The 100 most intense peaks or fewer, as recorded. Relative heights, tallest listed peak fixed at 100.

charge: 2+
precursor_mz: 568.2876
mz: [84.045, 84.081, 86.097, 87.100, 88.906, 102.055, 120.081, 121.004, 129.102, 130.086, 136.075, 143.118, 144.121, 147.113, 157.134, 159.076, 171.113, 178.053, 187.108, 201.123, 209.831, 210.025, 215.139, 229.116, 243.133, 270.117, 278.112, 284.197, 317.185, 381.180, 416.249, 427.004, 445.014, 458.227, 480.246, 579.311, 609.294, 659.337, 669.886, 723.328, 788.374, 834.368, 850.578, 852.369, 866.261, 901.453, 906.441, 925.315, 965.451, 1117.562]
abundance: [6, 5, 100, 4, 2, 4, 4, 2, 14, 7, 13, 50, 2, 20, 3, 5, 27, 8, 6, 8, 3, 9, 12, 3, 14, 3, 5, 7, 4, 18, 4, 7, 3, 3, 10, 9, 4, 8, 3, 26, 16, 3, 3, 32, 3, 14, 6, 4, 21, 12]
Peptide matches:
- GIIENEVSM[+15.9949]K | 99%
Chemical formula: C47H82N12O18S; Calculated monoisotopic mass: 1134.5591 Da; Precursor error: +1.4 ppm; Matched intensity: 75%; Bond coverage: 7 of 9; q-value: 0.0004; Protein match: Glycine--tRNA ligase (glyQS, A0A1M5RV21); Stretches of unproven order: G1-I2, S8-M9
Peak assignments: 84.045 is E-H2O immonium, 84.081 is K-NH3 immonium, 86.097 is L/I immonium, 87.100 is L/I immonium isotope, 102.055 is E immonium, 129.102 is y1-H2O, 130.086 is y1-NH3, 143.118 is a2, 144.121 is a2 isotope, 147.113 is y1, 171.113 is b2, 187.108 is VS internal, 215.139 is IE-CO internal, 243.133 is IE internal, 284.197 is b3, 381.180 is y3, 416.249 is y4-CH4SO, 480.246 is y4, 609.294 is y5, 659.337 is y6-CH4SO, 723.328 is y6, 788.374 is y7-CH4SO, 834.368 is y7-H2O, 852.369 is y7, 965.451 is y8

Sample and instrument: Sample species: Flavobacterium johnsoniae. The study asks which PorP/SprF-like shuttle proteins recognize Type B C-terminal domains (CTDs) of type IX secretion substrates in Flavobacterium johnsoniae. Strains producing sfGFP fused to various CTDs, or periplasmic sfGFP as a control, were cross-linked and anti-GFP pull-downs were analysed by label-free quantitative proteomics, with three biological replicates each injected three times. Recorded for this sample: strain: CJ1827 (streptomycin-resistant derivative of ATCC 17061); material: cell lysate; medium: Casitone Yeast Extract (CYE); extract: anti-GFP co-immunoprecipitation after DSSO cross-linking. Enzymatic digestion was performed using trypsin. Measurements were performed with Q Exactive Plus as the instrument. Fragments with a clear isotope pattern were recalculated as singly charged ions.